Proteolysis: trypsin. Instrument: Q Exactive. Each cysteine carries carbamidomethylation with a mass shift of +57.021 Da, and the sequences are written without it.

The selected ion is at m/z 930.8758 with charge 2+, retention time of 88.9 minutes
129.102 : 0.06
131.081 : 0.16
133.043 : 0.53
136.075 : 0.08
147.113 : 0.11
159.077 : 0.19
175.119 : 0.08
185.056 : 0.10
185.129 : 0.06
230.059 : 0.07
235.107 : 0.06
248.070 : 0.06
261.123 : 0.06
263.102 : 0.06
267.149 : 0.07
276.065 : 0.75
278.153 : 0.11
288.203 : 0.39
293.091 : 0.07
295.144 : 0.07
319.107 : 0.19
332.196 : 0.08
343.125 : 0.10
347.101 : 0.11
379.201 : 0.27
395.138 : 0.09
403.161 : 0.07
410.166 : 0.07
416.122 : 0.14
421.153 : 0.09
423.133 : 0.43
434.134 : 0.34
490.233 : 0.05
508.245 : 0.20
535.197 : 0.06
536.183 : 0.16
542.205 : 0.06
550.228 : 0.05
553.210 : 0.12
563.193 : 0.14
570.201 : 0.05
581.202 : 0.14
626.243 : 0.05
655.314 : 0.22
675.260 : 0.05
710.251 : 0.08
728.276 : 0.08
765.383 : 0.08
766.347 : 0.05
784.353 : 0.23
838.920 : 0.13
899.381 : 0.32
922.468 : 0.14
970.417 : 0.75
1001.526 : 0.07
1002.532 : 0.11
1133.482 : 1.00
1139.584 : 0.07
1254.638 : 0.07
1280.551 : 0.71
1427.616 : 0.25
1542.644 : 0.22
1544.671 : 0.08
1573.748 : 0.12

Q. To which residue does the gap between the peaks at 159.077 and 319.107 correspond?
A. Taking the difference yields 160.030, in agreement with cysteine (C) with carbamidomethylation, residue mass 160.031.

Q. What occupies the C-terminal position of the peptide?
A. The residue is lysine (K).

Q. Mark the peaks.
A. 147.113: y1; 278.153: y2; 379.201: y3; 508.245: y4; 655.314: y5; 784.353: y6; 899.381: y7; 970.417: y8; 1133.482: y9; 1280.551: y10; 1427.616: y11; 1542.644: y12; 159.077: b2; 319.107: b3; 434.134: b4; 581.202: b5; 728.276: b6; 129.102: y1-H2O; 261.123: y2-NH3; 490.233: y4-H2O; 766.347: y6-H2O; 416.122: b4-H2O; 563.193: b5-H2O; 131.081: a2; 553.210: a5; 235.107: internal-YA; 248.070: internal-CD-CO; 263.102: internal-DF; 267.149: internal-FF-CO; 276.065: internal-CD; 295.144: internal-FF; 347.101: internal-ACD; 423.133: internal-CDF; 570.201: internal-CDFF; 133.043: Imm-C(cam); 136.075: Imm-Y

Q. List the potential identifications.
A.
1. SACDFFYADEFETMK (confidence 0.99)

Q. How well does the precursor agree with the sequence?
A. m/z (calc) = 930.8764; error = -0.6 ppm.

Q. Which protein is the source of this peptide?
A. assimilatory sulfite reductase (NADPH) (EHO51_13495, A0A3G8M7T2, Methylocystis rosea), residues 422 to 436.

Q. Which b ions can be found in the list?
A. b2, b3, b4, b5 and b6.

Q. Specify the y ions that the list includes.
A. y1, y2, y3, y4, y5, y6, y7, y8, y9, y10, y11 and y12.